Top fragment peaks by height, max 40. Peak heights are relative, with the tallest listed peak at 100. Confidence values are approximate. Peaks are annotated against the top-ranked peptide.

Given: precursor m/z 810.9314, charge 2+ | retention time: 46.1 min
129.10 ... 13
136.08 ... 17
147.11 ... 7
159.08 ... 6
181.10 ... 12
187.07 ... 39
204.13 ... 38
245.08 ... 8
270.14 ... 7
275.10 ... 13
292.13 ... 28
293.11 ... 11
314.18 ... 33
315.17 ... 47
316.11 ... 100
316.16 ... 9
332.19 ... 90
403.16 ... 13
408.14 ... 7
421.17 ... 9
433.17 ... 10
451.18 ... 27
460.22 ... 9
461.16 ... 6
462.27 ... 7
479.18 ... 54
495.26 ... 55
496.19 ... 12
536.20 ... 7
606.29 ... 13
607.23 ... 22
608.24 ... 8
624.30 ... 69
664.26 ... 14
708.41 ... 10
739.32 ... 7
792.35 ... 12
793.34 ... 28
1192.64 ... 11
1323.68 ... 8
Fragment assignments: [(708.41, "y6"), (1192.64, "y11"), (1323.68, "y12 +M"), (181.10, "b2-18")]
Ranking:
1. PTVMGADIQPSVLHR | 60%
2. another sequence or form | 40%

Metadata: The study's record names Escherichia coli and Saccharomyces cerevisiae. For digestion, trypsin was used. The fragmentation method was HCD, and the measurements were made on Orbitrap Exploris 480.